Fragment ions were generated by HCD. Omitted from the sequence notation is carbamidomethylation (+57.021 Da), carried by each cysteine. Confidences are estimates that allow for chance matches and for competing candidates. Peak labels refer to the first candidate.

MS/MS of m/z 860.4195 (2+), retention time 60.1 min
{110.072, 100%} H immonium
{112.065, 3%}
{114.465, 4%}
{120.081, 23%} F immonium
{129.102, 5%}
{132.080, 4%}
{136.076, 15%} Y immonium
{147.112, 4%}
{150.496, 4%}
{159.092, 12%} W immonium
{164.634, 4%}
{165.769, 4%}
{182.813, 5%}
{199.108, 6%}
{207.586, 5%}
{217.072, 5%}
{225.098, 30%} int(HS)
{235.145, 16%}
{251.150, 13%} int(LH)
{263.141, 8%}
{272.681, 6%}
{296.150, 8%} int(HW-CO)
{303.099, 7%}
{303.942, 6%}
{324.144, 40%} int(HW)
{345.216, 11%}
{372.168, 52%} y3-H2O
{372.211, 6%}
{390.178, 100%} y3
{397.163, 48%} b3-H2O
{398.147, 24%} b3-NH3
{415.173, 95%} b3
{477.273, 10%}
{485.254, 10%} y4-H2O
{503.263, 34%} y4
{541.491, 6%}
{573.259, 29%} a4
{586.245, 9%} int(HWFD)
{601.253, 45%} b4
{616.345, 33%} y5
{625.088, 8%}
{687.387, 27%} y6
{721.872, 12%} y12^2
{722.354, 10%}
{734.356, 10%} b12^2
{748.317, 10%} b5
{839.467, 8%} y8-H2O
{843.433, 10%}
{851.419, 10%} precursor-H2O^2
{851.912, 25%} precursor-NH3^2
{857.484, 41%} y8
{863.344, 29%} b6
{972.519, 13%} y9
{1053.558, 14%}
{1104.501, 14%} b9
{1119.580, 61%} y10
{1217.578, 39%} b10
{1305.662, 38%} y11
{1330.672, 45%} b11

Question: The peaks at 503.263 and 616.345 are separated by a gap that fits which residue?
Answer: Gap 113.082: leucine or isoleucine (L/I), residue mass 113.084.

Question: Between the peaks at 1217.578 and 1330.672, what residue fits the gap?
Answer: The gap amounts to 113.094; the matching residue is leucine or isoleucine (L/I) at residue mass 113.084.

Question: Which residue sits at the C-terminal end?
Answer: Phenylalanine (F).

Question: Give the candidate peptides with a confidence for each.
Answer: YNHWFDGLALLHSF [almost certain]